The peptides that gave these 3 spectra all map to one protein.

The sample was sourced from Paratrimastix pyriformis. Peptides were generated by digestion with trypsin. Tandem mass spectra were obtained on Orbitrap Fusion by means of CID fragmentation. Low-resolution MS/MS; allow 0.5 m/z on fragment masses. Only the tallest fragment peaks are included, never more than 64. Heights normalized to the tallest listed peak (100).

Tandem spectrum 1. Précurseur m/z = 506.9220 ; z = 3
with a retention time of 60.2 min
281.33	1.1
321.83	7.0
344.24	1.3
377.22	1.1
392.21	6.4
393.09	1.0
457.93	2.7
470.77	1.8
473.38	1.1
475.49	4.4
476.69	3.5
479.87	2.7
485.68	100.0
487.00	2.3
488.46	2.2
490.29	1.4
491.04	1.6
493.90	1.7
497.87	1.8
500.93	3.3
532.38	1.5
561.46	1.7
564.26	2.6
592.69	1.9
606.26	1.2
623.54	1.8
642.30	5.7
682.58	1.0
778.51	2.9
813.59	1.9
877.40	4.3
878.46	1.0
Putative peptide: [+229.1629]-M[+15.9949]LAC[+57.0215]GVHLGC[+57.0215]R
Chance of being right: 99%
Not ruled out: none
Fragment matches: 392.21 = y_3 | 642.30 = y_5 | 321.83 = y_5++ | 479.87 = y_8++ | 778.51 = b_5 | 877.40 = b_6 | 564.26 = b_8++ | 500.93 = prec-H2O+++ | 393.09 = y_3 isotope | 878.46 = b_6 isotope

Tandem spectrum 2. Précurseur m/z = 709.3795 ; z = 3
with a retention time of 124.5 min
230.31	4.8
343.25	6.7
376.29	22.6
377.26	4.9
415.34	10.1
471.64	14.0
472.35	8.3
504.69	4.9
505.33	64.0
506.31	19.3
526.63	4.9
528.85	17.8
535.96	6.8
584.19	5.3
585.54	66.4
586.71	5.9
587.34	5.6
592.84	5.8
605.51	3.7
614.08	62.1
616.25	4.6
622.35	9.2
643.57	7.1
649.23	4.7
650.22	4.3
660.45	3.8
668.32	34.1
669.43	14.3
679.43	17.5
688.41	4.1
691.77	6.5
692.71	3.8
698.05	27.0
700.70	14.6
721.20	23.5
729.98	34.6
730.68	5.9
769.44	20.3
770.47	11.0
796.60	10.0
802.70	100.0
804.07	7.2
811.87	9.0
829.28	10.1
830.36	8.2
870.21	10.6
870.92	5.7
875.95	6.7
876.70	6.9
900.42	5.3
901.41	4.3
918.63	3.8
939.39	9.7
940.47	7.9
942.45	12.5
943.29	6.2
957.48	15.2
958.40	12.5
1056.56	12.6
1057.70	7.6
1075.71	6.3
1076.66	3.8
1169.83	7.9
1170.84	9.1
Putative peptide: [+229.1629]-DDGVNVINIGMTYEK[+229.1629]
Chance of being right: 99%
Not ruled out: none
Fragment matches: 376.29 = y_1 | 505.33 = y_2 | 668.32 = y_3 | 769.44 = y_4 | 900.42 = y_5 | 957.48 = y_6 | 535.96 = y_7++ | 592.84 = y_8++ | 616.25 = b_4 | 829.28 = b_6 | 415.34 = b_6++ | 942.45 = b_7 | 471.64 = b_7++ | 1056.56 = b_8 | 528.85 = b_8++ | 585.54 = b_9++ | 614.08 = b_10++ | 679.43 = b_11++ | 729.98 = b_12++ | 811.87 = b_13++ | 875.95 = b_14++ | 939.39 = y_6-H2O | 796.60 = y_12-H2O++ | 802.70 = b_13-H2O++ | 377.26 = y_1 isotope | 506.31 = y_2 isotope | 669.43 = y_3 isotope | 770.47 = y_4 isotope | 943.29 = b_7 isotope | 1057.70 = b_8 isotope

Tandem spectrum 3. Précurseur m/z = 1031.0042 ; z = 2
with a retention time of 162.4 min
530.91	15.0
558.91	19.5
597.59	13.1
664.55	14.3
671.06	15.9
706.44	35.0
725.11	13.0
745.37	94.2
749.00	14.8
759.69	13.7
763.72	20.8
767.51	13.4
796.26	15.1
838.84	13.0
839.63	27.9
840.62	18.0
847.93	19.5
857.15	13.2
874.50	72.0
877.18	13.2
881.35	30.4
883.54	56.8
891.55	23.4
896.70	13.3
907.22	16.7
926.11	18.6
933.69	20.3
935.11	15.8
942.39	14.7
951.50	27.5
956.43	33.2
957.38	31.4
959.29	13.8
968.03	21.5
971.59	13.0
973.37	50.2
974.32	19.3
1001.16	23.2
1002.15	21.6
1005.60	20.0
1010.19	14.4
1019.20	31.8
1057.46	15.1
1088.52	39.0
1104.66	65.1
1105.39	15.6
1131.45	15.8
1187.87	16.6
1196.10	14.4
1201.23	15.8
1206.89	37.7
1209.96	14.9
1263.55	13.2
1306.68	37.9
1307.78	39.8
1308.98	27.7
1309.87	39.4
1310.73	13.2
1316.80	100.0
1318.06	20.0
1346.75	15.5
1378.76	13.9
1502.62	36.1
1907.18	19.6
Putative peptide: [+229.1629]-AEEWEVMPDLFFYR
Chance of being right: 99%
Not ruled out: none
Fragment matches: 1088.52 = y_8 | 1316.80 = y_10 | 1502.62 = y_11 | 881.35 = y_13++ | 874.50 = b_5 | 973.37 = b_6 | 1104.66 = b_7 | 745.37 = y_5 or b_4 | 974.32 = b_6 isotope

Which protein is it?
Small ribosomal subunit protein uS2 (PAPYR_6278, A0ABQ8UFG5).

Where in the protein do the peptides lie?
MLACGVHLGCR (329-339), DDGVNVINIGMTYEK (354-368), AEEWEVMPDLFFYR (503-516).

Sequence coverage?
The sequence coverage is 40 of 589 residues, equal to 7%.